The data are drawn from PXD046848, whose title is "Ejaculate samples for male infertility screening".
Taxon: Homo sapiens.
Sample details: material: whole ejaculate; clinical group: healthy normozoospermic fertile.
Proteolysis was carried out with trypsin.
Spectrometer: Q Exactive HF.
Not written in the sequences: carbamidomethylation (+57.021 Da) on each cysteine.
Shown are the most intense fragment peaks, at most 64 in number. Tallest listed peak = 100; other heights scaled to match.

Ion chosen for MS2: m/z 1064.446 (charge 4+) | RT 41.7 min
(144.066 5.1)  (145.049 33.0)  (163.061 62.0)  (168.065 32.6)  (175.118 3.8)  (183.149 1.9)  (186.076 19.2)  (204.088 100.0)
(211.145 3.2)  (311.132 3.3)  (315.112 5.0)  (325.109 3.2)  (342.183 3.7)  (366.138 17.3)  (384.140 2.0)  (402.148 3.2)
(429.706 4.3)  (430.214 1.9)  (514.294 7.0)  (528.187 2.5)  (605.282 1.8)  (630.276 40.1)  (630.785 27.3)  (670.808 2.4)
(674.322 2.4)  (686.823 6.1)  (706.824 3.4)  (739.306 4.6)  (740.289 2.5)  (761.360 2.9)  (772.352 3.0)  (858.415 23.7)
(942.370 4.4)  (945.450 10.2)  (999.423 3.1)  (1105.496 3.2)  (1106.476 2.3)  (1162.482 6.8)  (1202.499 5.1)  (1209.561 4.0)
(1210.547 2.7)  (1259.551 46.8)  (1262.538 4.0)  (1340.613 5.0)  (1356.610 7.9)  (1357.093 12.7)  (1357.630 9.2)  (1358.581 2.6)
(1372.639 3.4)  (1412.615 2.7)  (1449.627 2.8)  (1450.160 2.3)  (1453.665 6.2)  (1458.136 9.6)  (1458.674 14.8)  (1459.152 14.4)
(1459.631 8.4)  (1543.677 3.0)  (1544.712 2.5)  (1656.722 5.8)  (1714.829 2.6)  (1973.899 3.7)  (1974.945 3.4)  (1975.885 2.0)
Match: N[Glycan:HexNAc2Hex7]ETQHEPYPLMLPGCSPSCPLER isolated at M+2
Reliability: high
PTMs: an N-glycan of composition HexNAc2Hex7 on N1
Calculated monoisotopic mass: 4251.7427 Da
Share of listed intensity explained: 61%
Bonds covered: 13 of 22
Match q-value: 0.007
Organism: Homo sapiens
Observed mass: 4253.755 Da (M+2 peak)
Stretches of unproven order: N1-E6, P7-Y8, P9-L10, P20-E22
Marked peaks:
- 204.088: HexNAc oxonium
- 1259.551: y11
- 630.276: y11++
- 168.065: HexNAc-2H2O oxonium
- 858.415: y7
- 186.076: HexNAc-H2O oxonium
- 366.138: HexHexNAc oxonium
- 945.450: y8
- 1458.136: Y1++
- 1356.610: Y0++
- 514.294: y4
- 1162.482: y10
- 1453.665: b12
- 686.823: y12++
- 144.066: HexNAc fragment oxonium
- 315.112: internal PGC
- 1340.613: b11
- 739.306: b6
- 429.706: y7++
- 1209.561: b10
- 175.118: y1
- 342.183: internal PLM
- 1973.899: y17
- 1372.639: y12
- 1105.496: y9
- 211.145: internal PL
- 999.423: b8
- 761.360: y6
- 528.187: Hex2HexNAc oxonium
- 670.808: b11++
- 674.322: y5
- 183.149: internal PL-CO
- 605.282: b10++